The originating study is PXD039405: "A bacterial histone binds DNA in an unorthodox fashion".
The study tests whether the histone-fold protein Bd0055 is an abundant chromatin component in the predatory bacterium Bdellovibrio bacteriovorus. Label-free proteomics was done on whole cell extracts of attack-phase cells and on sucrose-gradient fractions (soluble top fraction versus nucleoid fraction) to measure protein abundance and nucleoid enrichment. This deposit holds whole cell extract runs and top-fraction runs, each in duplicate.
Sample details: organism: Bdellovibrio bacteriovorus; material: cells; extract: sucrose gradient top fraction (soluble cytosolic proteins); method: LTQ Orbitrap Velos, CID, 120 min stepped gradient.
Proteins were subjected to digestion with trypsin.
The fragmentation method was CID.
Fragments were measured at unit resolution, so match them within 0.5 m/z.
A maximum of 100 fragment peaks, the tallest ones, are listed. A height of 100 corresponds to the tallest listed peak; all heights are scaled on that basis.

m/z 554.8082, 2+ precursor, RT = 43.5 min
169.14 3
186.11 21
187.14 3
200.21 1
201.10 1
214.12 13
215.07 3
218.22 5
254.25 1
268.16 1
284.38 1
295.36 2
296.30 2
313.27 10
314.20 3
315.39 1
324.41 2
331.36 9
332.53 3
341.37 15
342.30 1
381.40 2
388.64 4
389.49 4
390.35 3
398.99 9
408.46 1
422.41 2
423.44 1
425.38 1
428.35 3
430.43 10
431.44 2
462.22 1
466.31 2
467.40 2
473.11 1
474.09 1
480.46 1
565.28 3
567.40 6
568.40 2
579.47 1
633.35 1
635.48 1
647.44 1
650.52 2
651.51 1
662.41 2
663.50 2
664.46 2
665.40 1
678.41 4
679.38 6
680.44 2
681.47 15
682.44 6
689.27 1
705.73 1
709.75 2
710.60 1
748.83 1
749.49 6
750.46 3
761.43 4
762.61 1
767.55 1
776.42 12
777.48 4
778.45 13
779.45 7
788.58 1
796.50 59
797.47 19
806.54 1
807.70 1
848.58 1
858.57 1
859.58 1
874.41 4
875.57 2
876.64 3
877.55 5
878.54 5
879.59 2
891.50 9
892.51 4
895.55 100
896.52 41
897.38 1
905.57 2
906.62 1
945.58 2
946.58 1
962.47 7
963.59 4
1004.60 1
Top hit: NVVDNHVLAK
Probability correct: 99%
Formula: C48H81N15O15; Bonds covered: 8 of 9; Neutral mass: 1107.602 Da; Order not shown by the fragments: N1-V2
Peak annotations: 218.22: y2, 331.36: y3, 430.43: y4, 567.40: y5, 681.47: y6, 341.37: y6^2+, 796.50: y7, 398.99: y7^2+, 895.55: y8, 214.12: b2, 313.27: b3, 428.35: b4, 679.38: b6, 778.45: b7, 891.50: b8, 962.47: b9, 664.46: y6-NH3, 877.55: y8-H2O, 878.54: y8-NH3, 296.30: b3-NH3, 761.43: b7-NH3, 874.41: b8-NH3, 186.11: a2, 431.44: y4 isotope, 568.40: y5 isotope, 665.40: y6-NH3 isotope, 680.44: b6 isotope, 682.44: y6 isotope, 762.61: b7-NH3 isotope, 797.47: y7 isotope, 875.57: b8-NH3 isotope, 879.59: y8-NH3 isotope, 892.51: b8 isotope, 896.52: y8 isotope, 963.59: b9 isotope